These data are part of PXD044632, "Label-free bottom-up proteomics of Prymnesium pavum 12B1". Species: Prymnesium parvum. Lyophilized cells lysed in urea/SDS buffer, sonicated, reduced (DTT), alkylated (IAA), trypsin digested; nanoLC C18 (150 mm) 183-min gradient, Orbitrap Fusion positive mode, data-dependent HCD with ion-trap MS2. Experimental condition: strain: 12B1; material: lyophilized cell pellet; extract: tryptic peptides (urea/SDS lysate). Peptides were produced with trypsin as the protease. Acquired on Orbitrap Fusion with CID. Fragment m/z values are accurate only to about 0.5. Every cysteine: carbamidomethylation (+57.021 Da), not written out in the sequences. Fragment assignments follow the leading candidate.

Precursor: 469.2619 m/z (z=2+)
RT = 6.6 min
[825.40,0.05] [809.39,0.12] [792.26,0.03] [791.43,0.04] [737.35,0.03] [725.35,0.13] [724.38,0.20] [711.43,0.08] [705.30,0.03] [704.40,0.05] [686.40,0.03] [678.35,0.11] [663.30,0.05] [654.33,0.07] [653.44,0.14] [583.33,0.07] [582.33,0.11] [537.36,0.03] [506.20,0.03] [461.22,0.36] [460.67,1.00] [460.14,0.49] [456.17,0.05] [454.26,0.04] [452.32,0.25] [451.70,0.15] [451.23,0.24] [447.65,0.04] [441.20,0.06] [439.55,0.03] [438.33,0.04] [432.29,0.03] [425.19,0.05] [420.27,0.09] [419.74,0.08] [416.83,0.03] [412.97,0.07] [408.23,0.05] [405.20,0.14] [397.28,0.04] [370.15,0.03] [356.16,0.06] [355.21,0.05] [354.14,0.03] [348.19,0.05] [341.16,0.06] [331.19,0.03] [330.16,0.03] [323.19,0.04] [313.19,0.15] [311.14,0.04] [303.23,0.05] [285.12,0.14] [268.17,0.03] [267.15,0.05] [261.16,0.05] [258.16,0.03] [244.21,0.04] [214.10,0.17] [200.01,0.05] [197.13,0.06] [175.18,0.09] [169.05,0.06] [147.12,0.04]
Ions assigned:
mz,ion
147.12,y1
197.13,b2-NH3
214.10,b2
267.15,b3-H2O
285.12,b3
355.21,y3
356.16,b4
451.23,b5-H2O
460.67,parent-H2O 2+
582.33,y5
583.33,b6
653.44,y6
654.33,y6 13C
724.38,y7
725.35,y7 13C
791.43,b8
ID: VNAALNHAK
Assignment confidence: high, 99%
Calculated monoisotopic mass: 936.5141 Da; Precursor mass error: -5.2 ppm; Share of listed intensity explained: 42%; Bonds covered: 5 of 8; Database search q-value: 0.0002; Residues the ladder does not order: V1-N2, L5-N6, H7-A8